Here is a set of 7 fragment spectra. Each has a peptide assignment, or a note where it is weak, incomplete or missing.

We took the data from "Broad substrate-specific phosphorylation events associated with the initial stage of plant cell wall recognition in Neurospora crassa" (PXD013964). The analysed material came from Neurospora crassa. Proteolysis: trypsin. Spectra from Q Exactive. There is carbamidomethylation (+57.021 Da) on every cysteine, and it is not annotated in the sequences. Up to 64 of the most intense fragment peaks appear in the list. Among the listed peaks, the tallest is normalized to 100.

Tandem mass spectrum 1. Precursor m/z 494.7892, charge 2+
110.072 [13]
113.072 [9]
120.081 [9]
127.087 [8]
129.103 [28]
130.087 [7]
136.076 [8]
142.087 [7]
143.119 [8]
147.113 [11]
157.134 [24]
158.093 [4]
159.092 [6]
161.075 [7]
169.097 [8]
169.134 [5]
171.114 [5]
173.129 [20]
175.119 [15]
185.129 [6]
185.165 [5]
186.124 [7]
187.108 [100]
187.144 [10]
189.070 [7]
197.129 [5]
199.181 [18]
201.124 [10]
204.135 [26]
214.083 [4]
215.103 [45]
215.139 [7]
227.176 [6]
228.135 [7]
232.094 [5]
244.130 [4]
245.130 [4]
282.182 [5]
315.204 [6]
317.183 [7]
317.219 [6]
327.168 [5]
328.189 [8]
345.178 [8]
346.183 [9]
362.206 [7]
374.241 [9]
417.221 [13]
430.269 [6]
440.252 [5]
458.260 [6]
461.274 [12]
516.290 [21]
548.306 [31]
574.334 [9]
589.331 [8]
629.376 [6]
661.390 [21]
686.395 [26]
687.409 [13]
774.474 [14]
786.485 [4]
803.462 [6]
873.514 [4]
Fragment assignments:
187.108 → a2
215.103 → b2
548.306 → y6
129.103 → y1-H2O
204.135 → y2
661.390 → y7
774.474 → y8
461.274 → y5
147.113 → y1
374.241 → y4
345.178 → int LSSG
328.189 → b3
228.135 → int GIG
130.087 → y1-NH3
186.124 → y2-H2O
317.219 → y3
232.094 → int SSG
214.083 → int SSG-H2O
Candidates: {"DVLLSSGIGK": "99%"}
Precursor mass error: +3.8 ppm | Observed mass: 987.564 Da | Order taken from the database: D1-V2

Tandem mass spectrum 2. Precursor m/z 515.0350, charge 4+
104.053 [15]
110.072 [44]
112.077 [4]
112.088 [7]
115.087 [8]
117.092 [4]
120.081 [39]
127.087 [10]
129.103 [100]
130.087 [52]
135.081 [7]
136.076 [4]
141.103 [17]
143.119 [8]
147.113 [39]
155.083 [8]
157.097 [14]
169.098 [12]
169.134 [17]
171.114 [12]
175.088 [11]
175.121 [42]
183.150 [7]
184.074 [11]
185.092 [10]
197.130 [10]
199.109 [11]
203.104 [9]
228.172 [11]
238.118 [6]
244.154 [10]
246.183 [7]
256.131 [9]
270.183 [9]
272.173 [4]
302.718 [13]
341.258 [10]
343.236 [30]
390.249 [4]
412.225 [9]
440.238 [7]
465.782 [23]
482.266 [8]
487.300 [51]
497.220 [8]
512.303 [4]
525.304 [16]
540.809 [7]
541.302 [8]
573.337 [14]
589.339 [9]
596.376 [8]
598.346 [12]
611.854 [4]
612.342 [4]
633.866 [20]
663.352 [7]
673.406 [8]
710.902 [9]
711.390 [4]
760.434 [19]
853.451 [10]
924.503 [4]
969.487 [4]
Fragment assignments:
129.103 → y1-H2O
130.087 → y1-NH3
147.113 → y1
343.236 → y3
633.866 → y13-H3PO4²⁺
598.346 → y12-H3PO4²⁺
228.172 → b2
341.258 → b3
710.902 → y15-H3PO4²⁺
270.183 → b5²⁺
256.131 → int PTG
596.376 → b6
112.088 → imm. R-NH3
246.183 → y2
238.118 → int PTG-H2O
512.303 → y10-H3PO4²⁺
Candidates: {"VKIPTGPAATS(ph)RPVSTAPVK": "50%", "VKIPTGPAATSRPVS(ph)TAPVK": "25%", "VKIPTGPAATSRPVST(ph)APVK": "15%", "VKIPTGPAAT(ph)SRPVSTAPVK": "10%"}
Observed mass: 2056.111 Da

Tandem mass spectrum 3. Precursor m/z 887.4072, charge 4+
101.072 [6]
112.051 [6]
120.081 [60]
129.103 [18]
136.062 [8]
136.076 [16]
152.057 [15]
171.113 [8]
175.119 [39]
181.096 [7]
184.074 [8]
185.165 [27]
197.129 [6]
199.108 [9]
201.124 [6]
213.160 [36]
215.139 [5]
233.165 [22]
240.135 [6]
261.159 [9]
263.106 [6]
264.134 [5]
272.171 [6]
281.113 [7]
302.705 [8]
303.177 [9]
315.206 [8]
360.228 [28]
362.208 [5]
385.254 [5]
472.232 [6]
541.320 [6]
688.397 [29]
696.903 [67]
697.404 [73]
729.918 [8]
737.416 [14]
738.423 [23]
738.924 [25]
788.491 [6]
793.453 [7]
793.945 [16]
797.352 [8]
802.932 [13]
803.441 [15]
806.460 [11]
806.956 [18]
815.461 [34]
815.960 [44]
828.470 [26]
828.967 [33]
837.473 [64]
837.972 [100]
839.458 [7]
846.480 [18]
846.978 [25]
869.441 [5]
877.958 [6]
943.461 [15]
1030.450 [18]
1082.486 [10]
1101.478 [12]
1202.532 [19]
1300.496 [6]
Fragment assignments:
120.081 → imm. F
175.119 → y1
943.461 → y9
303.177 → y3
472.232 → y9²⁺
101.072 → imm. Q
Candidates: {"RTSFGTAS(ph)LIGNNLEEGGITESDSSPTAQQDGAR": "20%", "RTS(ph)FGTASLIGNNLEEGGITESDSSPTAQQDGAR": "15%", "RTSFGT(ph)ASLIGNNLEEGGITESDSSPTAQQDGAR": "10%", "RT(ph)SFGTASLIGNNLEEGGITESDSSPTAQQDGAR": "10%"}
Observed mass: 3545.600 Da

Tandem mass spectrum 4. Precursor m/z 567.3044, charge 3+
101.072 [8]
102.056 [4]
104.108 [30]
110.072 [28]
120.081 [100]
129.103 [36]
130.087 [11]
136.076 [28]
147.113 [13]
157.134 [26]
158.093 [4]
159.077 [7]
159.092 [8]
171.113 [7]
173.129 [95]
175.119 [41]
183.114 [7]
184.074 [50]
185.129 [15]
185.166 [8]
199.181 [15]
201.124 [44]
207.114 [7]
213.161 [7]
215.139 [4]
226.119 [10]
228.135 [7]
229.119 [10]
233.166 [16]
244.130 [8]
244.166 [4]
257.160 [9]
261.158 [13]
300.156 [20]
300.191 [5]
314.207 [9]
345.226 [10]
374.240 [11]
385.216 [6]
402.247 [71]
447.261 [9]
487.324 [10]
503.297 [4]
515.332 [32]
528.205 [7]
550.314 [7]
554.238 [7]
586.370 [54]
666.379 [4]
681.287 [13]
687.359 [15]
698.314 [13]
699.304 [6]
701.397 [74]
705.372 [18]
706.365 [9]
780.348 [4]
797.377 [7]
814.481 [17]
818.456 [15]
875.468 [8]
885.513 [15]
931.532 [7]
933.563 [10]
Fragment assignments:
701.397 → y7
402.247 → y4
586.370 → y6
175.119 → y1
515.332 → y5
300.156 → int AID
814.481 → y8
885.513 → y9
698.314 → b8-H2O
345.226 → y3
257.160 → y2-NH3
228.135 → int GVA
797.377 → b9-H2O
528.205 → b6-H2O
699.304 → b8-NH3
158.093 → y1-NH3
Candidates: {"NGTDGTLGVAIDAIGAVR": "90%"}
Precursor mass error: +0.8 ppm | Observed mass: 1698.891 Da | Order taken from the database: N1-V9, A16-V17

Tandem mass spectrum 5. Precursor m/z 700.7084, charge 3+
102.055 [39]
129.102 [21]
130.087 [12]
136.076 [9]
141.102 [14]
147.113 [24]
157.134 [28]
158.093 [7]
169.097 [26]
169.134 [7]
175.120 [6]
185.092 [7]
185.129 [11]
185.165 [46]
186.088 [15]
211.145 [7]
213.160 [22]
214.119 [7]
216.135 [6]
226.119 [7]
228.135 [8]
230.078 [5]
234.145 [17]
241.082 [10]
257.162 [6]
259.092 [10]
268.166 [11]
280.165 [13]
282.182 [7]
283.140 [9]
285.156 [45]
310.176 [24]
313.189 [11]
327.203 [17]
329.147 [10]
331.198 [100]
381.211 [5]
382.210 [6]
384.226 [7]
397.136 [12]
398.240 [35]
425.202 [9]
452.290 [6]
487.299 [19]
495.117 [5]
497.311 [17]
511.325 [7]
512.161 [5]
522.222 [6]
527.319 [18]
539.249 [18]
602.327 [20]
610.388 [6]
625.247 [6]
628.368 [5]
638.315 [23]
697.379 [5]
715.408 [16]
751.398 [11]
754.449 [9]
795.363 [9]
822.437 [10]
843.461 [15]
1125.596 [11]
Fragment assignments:
331.198 → y3
185.165 → a2
285.156 → int VNA
398.240 → b4
169.097 → int PA
310.176 → b3-NH3
147.113 → y1
213.160 → b2
129.102 → y1-H2O
527.319 → y5
234.145 → y2
497.311 → b5
327.203 → b3
186.088 → int NA
843.461 → y8
141.102 → int PA-CO
130.087 → y1-NH3
268.166 → int PAV
1125.596 → y12-H3PO4
313.189 → y3-H2O
228.135 → int AVG
282.182 → int LPA
214.119 → int VN
185.092 → int PS
158.093 → int NA-CO
211.145 → int LP
384.226 → int VNAV
610.388 → b6
382.210 → int PAVGG
216.135 → y2-H2O
381.211 → b4-NH3
628.368 → y6
Candidates: {"IVNAVLPAVGGS(ph)VTNTPVPSK": "95%"}
Precursor mass error: +0.3 ppm | Observed mass: 2099.103 Da | Order taken from the database: I1-V2, P7-V13, T14-N15, P17-V18

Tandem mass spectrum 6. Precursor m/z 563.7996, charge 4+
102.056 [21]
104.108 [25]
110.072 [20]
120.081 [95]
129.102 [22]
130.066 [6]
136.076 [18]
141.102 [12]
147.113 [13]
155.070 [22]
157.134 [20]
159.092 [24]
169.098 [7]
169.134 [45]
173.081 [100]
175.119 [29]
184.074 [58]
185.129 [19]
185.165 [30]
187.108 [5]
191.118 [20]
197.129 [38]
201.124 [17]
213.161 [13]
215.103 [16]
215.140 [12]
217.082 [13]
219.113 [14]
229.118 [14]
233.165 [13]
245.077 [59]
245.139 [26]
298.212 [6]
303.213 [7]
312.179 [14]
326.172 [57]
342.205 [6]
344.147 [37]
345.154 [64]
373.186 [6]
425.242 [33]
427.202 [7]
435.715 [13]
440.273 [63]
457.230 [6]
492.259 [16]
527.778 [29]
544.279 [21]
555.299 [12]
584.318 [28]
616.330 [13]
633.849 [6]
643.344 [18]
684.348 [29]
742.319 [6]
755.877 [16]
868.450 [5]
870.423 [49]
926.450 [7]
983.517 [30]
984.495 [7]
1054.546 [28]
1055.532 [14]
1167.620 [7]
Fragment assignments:
120.081 → imm. F
440.273 → y3
326.172 → int PVE
870.423 → y6
344.147 → int VDE
425.242 → int PVEV
983.517 → y7
527.778 → y8²⁺
684.348 → y5
1054.546 → y8
584.318 → y9²⁺
159.092 → imm. W
129.102 → y1-H2O
544.279 → b5
102.056 → imm. E
191.118 → a2
110.072 → imm. H
643.344 → b6
755.877 → y12²⁺
492.259 → y7²⁺
219.113 → b2
147.113 → y1
435.715 → y6²⁺
555.299 → y4
427.202 → y6-NH3²⁺
303.213 → y2
1167.620 → y9
633.849 → y10²⁺
457.230 → int DEVI
298.212 → int IAL
342.205 → int EVI
Candidates: {"FAPVEVVDEVIALWEDHRK": "99%"}
Precursor mass error: +2.5 ppm | Observed mass: 2251.169 Da | Order taken from the database: F1-A2, P3-E5, D8-E9

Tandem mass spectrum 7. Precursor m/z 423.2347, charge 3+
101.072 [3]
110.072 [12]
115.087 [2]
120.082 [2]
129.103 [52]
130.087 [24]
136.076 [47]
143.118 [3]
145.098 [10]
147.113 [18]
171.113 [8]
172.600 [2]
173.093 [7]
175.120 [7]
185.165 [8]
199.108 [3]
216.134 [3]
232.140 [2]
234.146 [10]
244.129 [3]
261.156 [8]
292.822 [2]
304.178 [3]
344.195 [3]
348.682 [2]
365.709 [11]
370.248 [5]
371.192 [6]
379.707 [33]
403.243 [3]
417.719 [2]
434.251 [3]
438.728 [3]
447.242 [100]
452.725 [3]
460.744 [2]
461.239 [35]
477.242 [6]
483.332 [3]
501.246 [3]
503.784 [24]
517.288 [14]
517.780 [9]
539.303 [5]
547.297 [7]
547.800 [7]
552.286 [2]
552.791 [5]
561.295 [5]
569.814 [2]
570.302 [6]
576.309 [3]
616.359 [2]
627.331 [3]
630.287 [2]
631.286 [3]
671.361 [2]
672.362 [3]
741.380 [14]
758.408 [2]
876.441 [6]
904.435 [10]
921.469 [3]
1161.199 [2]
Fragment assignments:
129.103 → y1-H2O
136.076 → imm. Y
461.239 → b7²⁺
379.707 → b6²⁺
130.087 → y1-NH3
147.113 → y1
741.380 → b6-NH3
234.146 → y2
904.435 → b7-NH3
517.780 → b8²⁺
371.192 → b6-NH3²⁺
561.295 → b9²⁺
216.134 → y2-H2O
452.725 → b7-NH3²⁺
921.469 → b7
627.331 → b5-NH3
758.408 → b6
552.286 → b9-H2O²⁺
Candidates: {"YRRPANYISK": "90%"}
Precursor mass error: -0.8 ppm | Observed mass: 1266.682 Da | Order taken from the database: Y1-N6